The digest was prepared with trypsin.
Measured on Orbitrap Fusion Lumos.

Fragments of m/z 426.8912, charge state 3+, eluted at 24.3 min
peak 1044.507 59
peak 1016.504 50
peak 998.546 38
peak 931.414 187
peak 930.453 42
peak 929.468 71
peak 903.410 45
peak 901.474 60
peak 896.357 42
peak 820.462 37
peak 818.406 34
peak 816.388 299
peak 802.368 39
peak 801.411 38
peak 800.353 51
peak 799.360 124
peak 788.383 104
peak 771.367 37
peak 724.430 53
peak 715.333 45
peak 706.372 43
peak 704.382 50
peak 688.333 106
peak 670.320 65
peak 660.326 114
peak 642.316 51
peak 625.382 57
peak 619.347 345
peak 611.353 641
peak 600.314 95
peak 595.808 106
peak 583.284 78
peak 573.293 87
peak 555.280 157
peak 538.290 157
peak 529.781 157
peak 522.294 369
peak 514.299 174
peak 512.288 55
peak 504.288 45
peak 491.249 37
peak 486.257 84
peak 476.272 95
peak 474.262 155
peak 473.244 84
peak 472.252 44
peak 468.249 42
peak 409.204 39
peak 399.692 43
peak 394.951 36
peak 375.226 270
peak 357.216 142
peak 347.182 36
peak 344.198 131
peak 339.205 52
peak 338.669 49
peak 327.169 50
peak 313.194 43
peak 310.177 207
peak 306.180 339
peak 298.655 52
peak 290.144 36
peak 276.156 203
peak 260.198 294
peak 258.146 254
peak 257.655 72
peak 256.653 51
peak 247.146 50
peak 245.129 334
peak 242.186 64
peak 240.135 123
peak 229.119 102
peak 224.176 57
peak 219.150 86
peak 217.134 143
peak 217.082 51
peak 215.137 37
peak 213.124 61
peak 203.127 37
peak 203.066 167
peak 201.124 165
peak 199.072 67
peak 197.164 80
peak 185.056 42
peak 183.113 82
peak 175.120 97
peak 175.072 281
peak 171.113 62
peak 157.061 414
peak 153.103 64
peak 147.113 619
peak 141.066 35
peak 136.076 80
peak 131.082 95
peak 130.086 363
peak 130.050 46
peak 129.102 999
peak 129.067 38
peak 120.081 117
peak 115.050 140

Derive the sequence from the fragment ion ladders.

The precursor at m/z 426.8912 with charge 3+ has a neutral mass of 1277.652 Da.

From the C-terminus, the y series, with water plus one proton (19.018) as its origin:
y1 147.113: +128.095 = K
y2 276.156: +129.043 = E
y3 375.226: +99.070 = V
y4 522.294: +147.068 = F
y5 619.347: +97.053 = P
y6 706.372: +87.025 = S
Final y -> MH+: 572.29 = a stretch that the mass alone does not identify

b ions in order from the N-terminus, measured from a proton (1.007):
b2 258.146: +257.139 = possibly E + K, or R + T (order not shown)
b3 357.216: +99.070 = V
b4 486.257: +129.041 = E
b5 573.293: +87.036 = S
b6 660.326: +87.033 = S

That gives (257.139 Da)VESSPFVEK; these steps do not settle the rest.

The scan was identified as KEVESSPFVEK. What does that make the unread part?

KE weighs 257.138, for the gap of 257.139.
Peptide mass: 1277.650 Da (calculated).

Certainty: high
What each peak is: Imm-F (120.081); y1-H2O+ (129.102); y1-NH3+ (130.086); y1+ (147.113); b2-H2O+ (240.135); b2+ (258.146); y2+ (276.156); y5++ (310.177); b3-H2O+ (339.205); internal PFV (344.198); b3+ (357.216); y3+ (375.226); b4-H2O+ (468.249); internal PFVE (473.244); b4+ (486.257); y4-H2O+ (504.288); y4+ (522.294); b5-H2O+ (555.280); b5+ (573.293); y5+ (619.347); b6-H2O+ (642.316); b6+ (660.326); y6+ (706.372)